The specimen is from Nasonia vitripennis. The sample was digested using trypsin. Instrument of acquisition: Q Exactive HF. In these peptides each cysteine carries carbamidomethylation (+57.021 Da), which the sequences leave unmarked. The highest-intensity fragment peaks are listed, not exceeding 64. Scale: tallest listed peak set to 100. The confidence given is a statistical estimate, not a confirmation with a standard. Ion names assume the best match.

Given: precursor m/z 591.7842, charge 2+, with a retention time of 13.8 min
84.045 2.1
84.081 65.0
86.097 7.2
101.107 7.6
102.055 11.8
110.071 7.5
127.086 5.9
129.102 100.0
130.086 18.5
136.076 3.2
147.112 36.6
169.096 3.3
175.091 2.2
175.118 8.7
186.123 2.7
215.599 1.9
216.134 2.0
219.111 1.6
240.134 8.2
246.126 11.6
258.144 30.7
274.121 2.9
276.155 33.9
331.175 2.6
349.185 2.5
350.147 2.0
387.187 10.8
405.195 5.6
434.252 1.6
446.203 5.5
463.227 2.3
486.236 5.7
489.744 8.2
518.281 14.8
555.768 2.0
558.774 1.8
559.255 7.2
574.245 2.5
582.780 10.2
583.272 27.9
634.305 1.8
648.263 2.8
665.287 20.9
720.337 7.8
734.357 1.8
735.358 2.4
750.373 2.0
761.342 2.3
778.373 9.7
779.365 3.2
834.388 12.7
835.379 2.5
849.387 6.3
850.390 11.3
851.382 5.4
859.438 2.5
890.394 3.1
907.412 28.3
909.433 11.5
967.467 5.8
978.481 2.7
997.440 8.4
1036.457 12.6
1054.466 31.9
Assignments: 147.112 is y1, 276.155 is y2, 405.195 is y3, 518.281 is y4, 720.337 is y6, 834.388 is y7, 997.440 is y8, 1054.466 is y9, 186.123 is b2, 349.185 is b3, 463.227 is b4, 665.287 is b6, 778.373 is b7, 907.412 is b8, 1036.457 is b9, 129.102 is y1-H2O, 130.086 is y1-NH3, 258.144 is y2-H2O, 387.187 is y3-H2O, 169.096 is b2-NH3, 331.175 is b3-H2O, 446.203 is b4-NH3, 648.263 is b6-NH3, 761.342 is b7-NH3, 890.394 is b8-NH3, 101.107 is a1, 750.373 is a7, 582.780 is parent-H2O++, 583.272 is parent-NH3++, 84.045 is immonium E-H2O, 84.081 is immonium K-NH3, 86.097 is immonium L/I, 102.055 is immonium E, 136.076 is immonium Y
Best hit: KGYNSDIEEK (prob. 0.99)
Modifications: none
Formula: C50H79N13O20
Monoisotopic mass: 1181.5564 Da
Share of listed intensity explained: 80%
From protein: Cathepsin L (A0A7M7QEV7)
Protein positions: 37-46